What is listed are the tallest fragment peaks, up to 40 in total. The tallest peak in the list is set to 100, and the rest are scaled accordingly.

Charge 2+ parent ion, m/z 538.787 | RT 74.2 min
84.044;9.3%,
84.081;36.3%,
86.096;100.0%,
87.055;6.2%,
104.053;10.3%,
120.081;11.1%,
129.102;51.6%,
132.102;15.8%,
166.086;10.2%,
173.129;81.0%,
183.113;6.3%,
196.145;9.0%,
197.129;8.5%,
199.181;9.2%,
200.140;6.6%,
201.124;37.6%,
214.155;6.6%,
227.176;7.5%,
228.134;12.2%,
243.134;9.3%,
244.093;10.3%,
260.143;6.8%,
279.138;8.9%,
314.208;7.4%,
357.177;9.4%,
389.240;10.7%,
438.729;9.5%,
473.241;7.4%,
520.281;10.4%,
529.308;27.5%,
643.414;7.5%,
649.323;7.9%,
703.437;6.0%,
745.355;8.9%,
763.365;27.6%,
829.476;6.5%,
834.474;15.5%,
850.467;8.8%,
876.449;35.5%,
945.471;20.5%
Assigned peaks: 132.10 (y1) | 389.24 (y3) | 520.28 (y4) | 649.32 (y5) | 763.37 (y6) | 876.45 (y7) | 438.73 (y7++) | 201.12 (b2) | 314.21 (b3) | 945.47 (b8) | 473.24 (b8++) | 243.13 (y2-H2O) | 745.36 (y6-H2O) | 183.11 (b2-H2O) | 173.13 (a2) | 199.18 (LL-CO internal) | 200.14 (LN-CO internal) | 227.18 (LL internal) | 228.13 (LN internal) | 244.09 (NE internal) | 260.14 (MK internal) | 357.18 (LNE internal) | 84.04 (imm E-H2O) | 84.08 (imm K-NH3) | 86.10 (imm L/I) | 87.06 (imm N) | 104.05 (imm M)
Possible peptides:
* SLLNEMKEL, probability 99%
Modifications: none
Chemical formula: C46H81N11O16S
Explained intensity: 75%
Backbone bonds with an ion: 6 of 8
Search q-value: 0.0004
Source protein: Centromere protein F (CENPF, P49454)
Location: 1799-1807
Protein's organism: Homo sapiens
Observed mass: 1075.559 Da

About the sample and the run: The sample was obtained from Homo sapiens. Sample conditions: run type: fraction series; strain: SK-N-MC expressing HLA-A*02:01; material: cells; health: Ewing sarcoma; treatment: interferon gamma; dose: 100 IU/mL; time: 24 h; extract: HLA class I peptides (bb7.2 immunoprecipitation); fraction: 8. The samples were not digested with a protease. The fragmentation method was HCD, and the measurements were made on Orbitrap Fusion.